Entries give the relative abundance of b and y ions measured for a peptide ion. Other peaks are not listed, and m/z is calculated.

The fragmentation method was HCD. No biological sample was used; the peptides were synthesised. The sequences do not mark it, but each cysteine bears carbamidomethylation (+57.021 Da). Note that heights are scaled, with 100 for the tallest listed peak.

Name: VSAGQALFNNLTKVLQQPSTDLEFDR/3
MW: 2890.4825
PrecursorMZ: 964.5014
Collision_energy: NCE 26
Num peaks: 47
175.119 8 y1
187.108 4 b2
290.146 2 y2
315.166 3 b4
437.214 5 y3
443.225 8 b5
514.262 9 b6
540.254 17 y9++
566.257 4 y4
604.283 2 y10++
627.346 9 b7
668.312 1 y11++
672.867 6 b13++
679.341 11 y5
722.401 9 b14++
724.854 1 y12++
774.414 5 b8
778.943 3 b15++
794.368 4 y6
838.436 4 y14++
842.973 4 b16++
888.457 2 b9
888.960 5 y15++
895.416 4 y7
907.002 8 b17++
945.502 2 y16++
982.448 6 y8
1002.500 6 b10
1059.545 16 y18++
1079.500 100 y9
1115.584 4 b11
1133.079 30 y19++
1189.621 20 y20++
1207.559 18 y10
1216.632 9 b12
1225.140 21 y21++
1289.169 2 y22++
1317.680 6 y23++
1335.618 16 y11
1344.727 3 b13
1353.198 4 y24++
1443.795 4 b14
1448.702 10 y12
1547.770 3 y13
1556.880 5 b15
1684.938 2 b16
1812.997 2 b17

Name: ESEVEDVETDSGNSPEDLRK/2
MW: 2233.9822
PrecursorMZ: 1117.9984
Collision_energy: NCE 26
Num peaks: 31
217.082 7 b2
303.214 18 y2
346.124 44 b3
416.298 78 y3
445.193 31 b4
531.325 22 y4
574.235 21 b5
689.262 68 b6
757.420 62 y6
773.871 36 y14++
788.331 42 b7
831.384 34 y15++
844.452 29 y7
895.906 21 y16++
917.373 27 b8
945.440 37 y17++
958.495 9 y8
1009.961 17 y18++
1015.517 30 y9
1018.421 7 b9
1053.477 12 y19++
1102.549 100 y10
1133.448 32 b10
1217.576 31 y11
1318.623 73 y12
1391.544 8 b13
1447.666 76 y13
1478.577 14 b14
1546.734 38 y14
1661.761 29 y15
1790.804 16 y16

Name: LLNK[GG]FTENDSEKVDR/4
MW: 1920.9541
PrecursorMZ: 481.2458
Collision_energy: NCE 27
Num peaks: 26
175.119 10 y1
227.175 23 b2
259.158 2 y4++
290.146 3 y2
292.182 4 b4++
341.218 4 b3
367.196 13 y6++
389.214 9 y3
398.186 5 y10+++
424.709 6 y7++
481.731 37 y8++
517.309 7 y4
527.922 21 y12+++
546.252 48 y9++
565.936 45 y13+++
583.356 6 b4
596.776 100 y10++
603.631 25 y14+++
646.352 5 y5
670.310 61 y11++
730.425 3 b5
733.384 9 y6
791.379 10 y12++
848.411 7 y7
962.454 10 y8
1091.496 2 y9

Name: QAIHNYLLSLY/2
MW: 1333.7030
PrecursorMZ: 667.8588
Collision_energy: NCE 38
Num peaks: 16
182.081 77 y1
200.103 8 b2
282.648 8 b5++
295.165 41 y2
313.187 9 b3
364.180 36 b6++
382.197 4 y3
420.722 6 b7++
450.246 26 b4
511.769 5 y8++
564.289 38 b5
727.352 100 b6
840.436 81 b7
953.520 19 b8
1022.531 32 y8
1040.552 12 b9